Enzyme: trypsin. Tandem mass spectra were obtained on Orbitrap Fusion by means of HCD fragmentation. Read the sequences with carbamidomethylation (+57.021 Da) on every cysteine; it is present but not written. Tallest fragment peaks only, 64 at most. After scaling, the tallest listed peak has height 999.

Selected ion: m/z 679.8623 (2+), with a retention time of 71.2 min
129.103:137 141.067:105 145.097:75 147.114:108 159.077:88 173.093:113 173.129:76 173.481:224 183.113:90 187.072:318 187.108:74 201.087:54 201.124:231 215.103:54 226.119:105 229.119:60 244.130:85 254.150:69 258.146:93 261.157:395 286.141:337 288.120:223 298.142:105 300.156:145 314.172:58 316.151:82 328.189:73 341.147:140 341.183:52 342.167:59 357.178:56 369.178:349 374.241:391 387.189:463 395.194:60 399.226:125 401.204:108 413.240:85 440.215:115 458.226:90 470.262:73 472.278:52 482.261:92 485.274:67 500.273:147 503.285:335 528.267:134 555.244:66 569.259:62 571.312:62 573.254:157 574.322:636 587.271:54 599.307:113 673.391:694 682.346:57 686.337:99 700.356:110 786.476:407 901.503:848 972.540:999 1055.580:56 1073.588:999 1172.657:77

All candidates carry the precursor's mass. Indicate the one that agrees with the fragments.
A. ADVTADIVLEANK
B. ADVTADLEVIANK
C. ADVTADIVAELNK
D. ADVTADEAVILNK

Result: C, ADVTADIVAELNK. Compare the matched b and y ions: 15 for A, 14 for B, 17 for C and 13 for D.

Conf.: 99%
Marked peaks:
129.10  y1-H2O
145.10  TA-CO internal
147.11  y1
159.08  a2
173.09  TA internal
173.13  VT-CO internal
183.11  VT-H2O internal
187.07  b2
187.11  DV-CO internal
201.09  AE internal
201.12  VT internal
215.10  DV internal
229.12  DI internal
244.13  y2-NH3
258.15  a3
261.16  y2
286.14  b3
288.12  TAD internal
298.14  DVT-H2O internal
300.16  ADI internal
314.17  AEL internal
316.15  DVT internal
328.19  DIV internal
357.18  ELN internal
369.18  b4-H2O
374.24  y3
387.19  b4
399.23  ADIV internal
401.20  TADI internal
413.24  IVAE internal
440.22  b5-H2O
458.23  b5
485.27  y4-H2O
503.29  y4
555.24  b6-H2O
573.25  b6
574.32  y5
673.39  y6
686.34  b7
786.48  y7
901.50  y8
972.54  y9
1055.58  y10-H2O
1073.59  y10
1172.66  y11